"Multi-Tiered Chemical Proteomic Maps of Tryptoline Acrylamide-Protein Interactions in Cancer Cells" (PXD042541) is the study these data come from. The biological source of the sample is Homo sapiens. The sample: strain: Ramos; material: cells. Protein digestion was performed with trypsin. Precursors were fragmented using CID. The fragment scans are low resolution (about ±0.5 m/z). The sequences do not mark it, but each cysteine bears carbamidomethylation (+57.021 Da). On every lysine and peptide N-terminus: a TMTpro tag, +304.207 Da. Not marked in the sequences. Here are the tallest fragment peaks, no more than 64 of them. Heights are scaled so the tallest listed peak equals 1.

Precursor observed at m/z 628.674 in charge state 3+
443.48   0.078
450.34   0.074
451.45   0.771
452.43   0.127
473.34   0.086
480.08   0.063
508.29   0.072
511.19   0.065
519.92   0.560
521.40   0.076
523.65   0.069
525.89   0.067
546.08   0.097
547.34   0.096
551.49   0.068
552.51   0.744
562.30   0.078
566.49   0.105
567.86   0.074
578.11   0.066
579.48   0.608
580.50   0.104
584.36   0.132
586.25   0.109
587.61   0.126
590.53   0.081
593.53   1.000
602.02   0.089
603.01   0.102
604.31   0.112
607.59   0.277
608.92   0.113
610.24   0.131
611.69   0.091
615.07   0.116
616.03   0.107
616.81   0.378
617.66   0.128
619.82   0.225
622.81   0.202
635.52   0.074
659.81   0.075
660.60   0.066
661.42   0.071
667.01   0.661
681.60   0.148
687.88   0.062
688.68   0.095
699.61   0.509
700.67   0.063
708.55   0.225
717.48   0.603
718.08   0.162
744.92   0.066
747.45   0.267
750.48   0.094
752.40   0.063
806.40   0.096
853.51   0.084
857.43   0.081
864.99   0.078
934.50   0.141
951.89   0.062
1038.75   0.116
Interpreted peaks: 451.45 y1, 552.51 y2, 699.61 y3, 525.89 y6(2+), 547.34 b2, 747.45 b4, 1038.75 b7, 519.92 b7(2+), 593.53 b8(2+), 667.01 b9(2+), 717.48 b10(2+), 681.60 y3-H2O, 590.53 a3, 622.81 p-H2O(3+), 700.67 y3 iso1
Best candidate: LEAESM[+15.9949]GFFTK
Assignment confidence: near certain
PTMs: oxidation on M6
Intensity explained: 51%
Bond coverage: 7 of 10
Protein: DCN1-like protein 5 (DCUN1D5, Q9BTE7)
Position in protein: 93-103
Protein's organism: Homo sapiens
Order taken from the database: L1-E2, A3-E4, M6-G7